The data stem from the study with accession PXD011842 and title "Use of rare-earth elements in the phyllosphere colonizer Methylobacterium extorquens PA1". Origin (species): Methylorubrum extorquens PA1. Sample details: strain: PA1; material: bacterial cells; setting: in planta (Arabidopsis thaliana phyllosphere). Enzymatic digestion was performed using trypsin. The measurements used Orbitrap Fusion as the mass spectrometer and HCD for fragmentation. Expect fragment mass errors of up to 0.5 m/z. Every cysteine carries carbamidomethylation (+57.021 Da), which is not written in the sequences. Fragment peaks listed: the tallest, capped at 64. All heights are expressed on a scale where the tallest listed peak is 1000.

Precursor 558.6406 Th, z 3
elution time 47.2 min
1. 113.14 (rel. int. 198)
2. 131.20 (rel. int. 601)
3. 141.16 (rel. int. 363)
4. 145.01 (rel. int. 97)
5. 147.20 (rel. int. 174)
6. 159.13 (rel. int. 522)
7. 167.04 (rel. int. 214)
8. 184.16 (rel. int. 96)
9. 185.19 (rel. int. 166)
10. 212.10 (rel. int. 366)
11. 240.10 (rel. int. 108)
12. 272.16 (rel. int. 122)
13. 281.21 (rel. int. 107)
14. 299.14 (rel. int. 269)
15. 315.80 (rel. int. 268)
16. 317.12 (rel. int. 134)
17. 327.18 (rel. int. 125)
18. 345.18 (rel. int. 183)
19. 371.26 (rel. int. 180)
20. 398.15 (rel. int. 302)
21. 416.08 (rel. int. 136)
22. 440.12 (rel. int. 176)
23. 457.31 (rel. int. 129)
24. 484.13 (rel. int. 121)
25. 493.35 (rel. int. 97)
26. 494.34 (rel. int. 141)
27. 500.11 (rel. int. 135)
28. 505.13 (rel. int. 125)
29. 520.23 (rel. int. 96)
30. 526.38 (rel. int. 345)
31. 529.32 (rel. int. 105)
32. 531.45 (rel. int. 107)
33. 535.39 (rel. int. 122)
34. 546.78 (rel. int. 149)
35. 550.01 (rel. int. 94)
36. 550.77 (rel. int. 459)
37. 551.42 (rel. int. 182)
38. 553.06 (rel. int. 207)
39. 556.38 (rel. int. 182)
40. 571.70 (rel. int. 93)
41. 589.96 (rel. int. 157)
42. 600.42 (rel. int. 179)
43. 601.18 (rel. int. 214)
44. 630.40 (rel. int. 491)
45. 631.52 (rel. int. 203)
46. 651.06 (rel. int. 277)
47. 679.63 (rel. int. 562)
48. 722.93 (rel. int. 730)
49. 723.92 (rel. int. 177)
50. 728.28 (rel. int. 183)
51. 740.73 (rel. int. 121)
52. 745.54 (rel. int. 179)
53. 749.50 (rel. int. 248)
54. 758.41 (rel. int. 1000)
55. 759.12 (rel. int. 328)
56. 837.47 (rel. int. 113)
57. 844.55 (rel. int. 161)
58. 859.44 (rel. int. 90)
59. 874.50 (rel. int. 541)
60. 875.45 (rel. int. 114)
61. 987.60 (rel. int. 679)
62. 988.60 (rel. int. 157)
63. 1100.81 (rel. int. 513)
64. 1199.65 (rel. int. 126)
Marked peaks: 147.20 y1, 531.45 y4, 630.40 y5, 315.80 y5 2+, 745.54 y6, 874.50 y7, 987.60 y8, 494.34 y8 2+, 1100.81 y9, 550.77 y9 2+, 1199.65 y10, 600.42 y10 2+, 651.06 y11 2+, 679.63 y12 2+, 722.93 y13 2+, 758.41 y14 2+, 159.13 b2, 317.12 b4, 749.50 y14-H2O 2+, 141.16 b2-H2O, 212.10 b3-H2O, 299.14 b4-H2O, 556.38 b7-H2O, 131.20 a2, 631.52 y5 13C, 875.45 y7 13C, 988.60 y8 13C
Ranking:
1. GTASGTVIIEDVRVEK (prob. 50%)
2. GTASGTVLIEDVRVEK (prob. 50%)
The I/L forms fit the peaks equally well.
Precursor neutral mass: 1672.900 Da